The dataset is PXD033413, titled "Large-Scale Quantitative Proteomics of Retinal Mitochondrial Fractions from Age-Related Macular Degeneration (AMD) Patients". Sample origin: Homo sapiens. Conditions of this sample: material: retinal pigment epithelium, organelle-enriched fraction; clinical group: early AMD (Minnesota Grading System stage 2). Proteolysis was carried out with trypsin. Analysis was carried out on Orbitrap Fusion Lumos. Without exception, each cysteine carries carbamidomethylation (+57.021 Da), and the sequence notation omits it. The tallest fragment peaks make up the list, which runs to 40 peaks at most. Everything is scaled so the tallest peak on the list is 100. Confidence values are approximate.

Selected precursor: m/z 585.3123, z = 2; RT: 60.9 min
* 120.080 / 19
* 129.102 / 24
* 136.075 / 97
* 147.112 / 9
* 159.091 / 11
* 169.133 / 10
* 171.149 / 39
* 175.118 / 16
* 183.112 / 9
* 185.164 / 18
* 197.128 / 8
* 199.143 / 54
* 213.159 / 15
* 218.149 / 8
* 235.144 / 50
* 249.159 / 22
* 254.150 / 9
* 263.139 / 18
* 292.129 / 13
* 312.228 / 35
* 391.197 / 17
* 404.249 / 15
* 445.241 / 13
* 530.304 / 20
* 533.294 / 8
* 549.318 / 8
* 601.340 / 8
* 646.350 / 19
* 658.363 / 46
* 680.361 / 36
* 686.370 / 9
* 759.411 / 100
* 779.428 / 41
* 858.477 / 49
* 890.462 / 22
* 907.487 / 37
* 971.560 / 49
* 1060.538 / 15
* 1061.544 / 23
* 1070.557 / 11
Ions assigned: y1 +K 147.112 | y2 +A 218.149 | y4 +SV 404.249 | y5 +E 533.294 | y6 +F 680.361 | y7 +V 779.428 | y8 +Q 907.487 | y9 +Y 1070.557 | b2 +VY 263.139 | b3 +Q 391.197 | y1-H2O 129.102 | y8-NH3 890.462 | y8-H2O²⁺ 445.241 | a2 235.144 | Imm-F 120.080 | Imm-Y 136.075
Peptide call: VYQVFESVAK, probability 99%
PTMs: none
Mass error: -2.4 ppm
Matched intensity: 41%
Bond coverage: 8 of 9
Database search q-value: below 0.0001
Neutral mass: 1168.610 Da
Stretches of unproven order: S7-V8
Another precursor seems to contribute: VVLVTGAGAGLGR [z=2] - y1 175.118 | b2 199.143 | b3 312.228 | y6 530.304 | y7 601.340 | y8 658.363 | y9 759.411 | y10 858.477 | y11 971.560